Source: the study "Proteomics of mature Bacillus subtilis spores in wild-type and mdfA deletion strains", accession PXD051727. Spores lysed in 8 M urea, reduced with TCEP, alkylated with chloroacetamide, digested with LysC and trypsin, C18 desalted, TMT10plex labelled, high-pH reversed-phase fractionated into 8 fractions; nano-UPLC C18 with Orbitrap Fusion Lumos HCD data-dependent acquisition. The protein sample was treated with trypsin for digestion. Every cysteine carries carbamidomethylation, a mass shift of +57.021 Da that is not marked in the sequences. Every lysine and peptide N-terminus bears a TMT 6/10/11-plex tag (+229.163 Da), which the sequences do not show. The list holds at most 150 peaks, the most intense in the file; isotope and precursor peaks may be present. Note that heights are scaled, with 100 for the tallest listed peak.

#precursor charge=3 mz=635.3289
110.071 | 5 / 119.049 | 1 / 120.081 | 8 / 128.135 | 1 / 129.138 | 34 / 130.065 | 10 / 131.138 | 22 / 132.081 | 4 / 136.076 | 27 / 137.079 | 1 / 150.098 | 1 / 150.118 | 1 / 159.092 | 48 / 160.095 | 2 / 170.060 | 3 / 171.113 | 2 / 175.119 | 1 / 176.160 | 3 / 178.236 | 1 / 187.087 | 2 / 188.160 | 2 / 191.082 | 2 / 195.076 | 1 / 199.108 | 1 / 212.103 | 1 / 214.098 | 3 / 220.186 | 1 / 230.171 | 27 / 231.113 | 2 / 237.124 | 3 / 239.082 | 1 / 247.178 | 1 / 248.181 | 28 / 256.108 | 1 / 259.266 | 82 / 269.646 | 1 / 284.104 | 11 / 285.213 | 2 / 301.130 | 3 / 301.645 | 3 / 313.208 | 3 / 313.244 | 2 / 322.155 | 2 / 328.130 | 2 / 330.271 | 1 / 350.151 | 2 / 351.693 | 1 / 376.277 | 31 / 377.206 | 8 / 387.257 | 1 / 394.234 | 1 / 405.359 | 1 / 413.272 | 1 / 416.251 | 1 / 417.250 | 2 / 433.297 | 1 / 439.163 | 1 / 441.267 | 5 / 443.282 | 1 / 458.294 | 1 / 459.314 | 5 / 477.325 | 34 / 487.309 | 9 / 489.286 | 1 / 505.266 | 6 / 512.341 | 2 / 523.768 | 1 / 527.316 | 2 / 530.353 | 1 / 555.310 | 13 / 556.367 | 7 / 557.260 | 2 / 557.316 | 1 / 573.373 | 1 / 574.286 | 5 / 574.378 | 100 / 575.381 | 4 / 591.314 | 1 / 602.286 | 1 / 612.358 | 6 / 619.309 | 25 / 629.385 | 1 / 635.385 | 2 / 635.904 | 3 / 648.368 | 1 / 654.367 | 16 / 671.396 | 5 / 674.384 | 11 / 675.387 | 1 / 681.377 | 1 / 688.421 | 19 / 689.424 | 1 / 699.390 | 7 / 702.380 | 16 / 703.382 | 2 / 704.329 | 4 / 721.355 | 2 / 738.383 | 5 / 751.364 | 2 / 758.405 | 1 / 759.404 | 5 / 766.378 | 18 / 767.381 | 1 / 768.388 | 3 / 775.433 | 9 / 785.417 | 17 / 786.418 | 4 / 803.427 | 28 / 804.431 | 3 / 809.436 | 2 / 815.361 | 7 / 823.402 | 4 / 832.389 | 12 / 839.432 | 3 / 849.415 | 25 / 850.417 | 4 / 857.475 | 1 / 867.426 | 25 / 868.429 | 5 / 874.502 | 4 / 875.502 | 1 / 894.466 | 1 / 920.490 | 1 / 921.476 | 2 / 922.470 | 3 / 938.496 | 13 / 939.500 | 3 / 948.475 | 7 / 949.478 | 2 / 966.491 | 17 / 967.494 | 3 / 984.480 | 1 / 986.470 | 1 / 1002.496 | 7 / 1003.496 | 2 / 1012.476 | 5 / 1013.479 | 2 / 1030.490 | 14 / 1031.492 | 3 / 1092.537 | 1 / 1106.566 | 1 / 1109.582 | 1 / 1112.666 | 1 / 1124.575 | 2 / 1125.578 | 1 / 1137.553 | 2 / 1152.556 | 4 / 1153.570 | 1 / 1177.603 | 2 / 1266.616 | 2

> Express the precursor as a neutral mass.
A neutral mass of 1902.965 Da follows from (m/z − 1.00728) × 3.

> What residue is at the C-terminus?
The residue is lysine (K).

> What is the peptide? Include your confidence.
#1 M[+15.9949]QNFTYWNPTK (99%)

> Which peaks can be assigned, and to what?
imm. F at 120.081, reporter at 128.135, reporter at 129.138, reporter at 131.138, imm. Y at 136.076, imm. Y M+1 at 137.079, imm. W at 159.092, imm. W M+1 at 160.095, int PT-CO at 171.113, int PT at 199.108, int NP at 212.103, tag ion at 230.171, int WN at 301.130, int YW-CO at 322.155, int YW at 350.151, y1 at 376.277, b1 at 377.206, b2-CH4SO at 441.267, y2-H2O at 459.314, y2 at 477.325, b2 at 505.266, b3-CH4SO at 555.310, y3-H2O at 556.367, y3 at 574.378, y3 M+1 at 575.381, a3 at 591.314, b3-NH3 at 602.286, b3 at 619.309, y4-NH3 at 671.396, y4 at 688.421, y4 M+1 at 689.424, b4-CH4SO at 702.380, b4-CH4SO M+1 at 703.382, a4 at 738.383, b4 at 766.378, b4 M+1 at 767.381, b5-CH4SO at 803.427, b5-CH4SO M+1 at 804.431, a5 at 839.432, b5-H2O at 849.415, b5-H2O M+1 at 850.417, y5-NH3 at 857.475, b5 at 867.426, b5 M+1 at 868.429, y5 at 874.502, y5 M+1 at 875.502, b6-CH4SO at 966.491, b6-CH4SO M+1 at 967.494, a6 at 1002.496, a6 M+1 at 1003.496, b6-H2O at 1012.476, b6-H2O M+1 at 1013.479, b6 at 1030.490, b6 M+1 at 1031.492, b8-CH4SO at 1266.616

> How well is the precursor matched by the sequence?
Calculated m/z: 635.3307; error: -2.9 ppm.

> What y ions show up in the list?
y1, y2, y3, y4 and y5.

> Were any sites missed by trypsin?
Missed cleavages: none.

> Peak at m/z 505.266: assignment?
The peak at m/z 505.266 comes from b2, that is, the first 2 residues (MQ), charge 1+.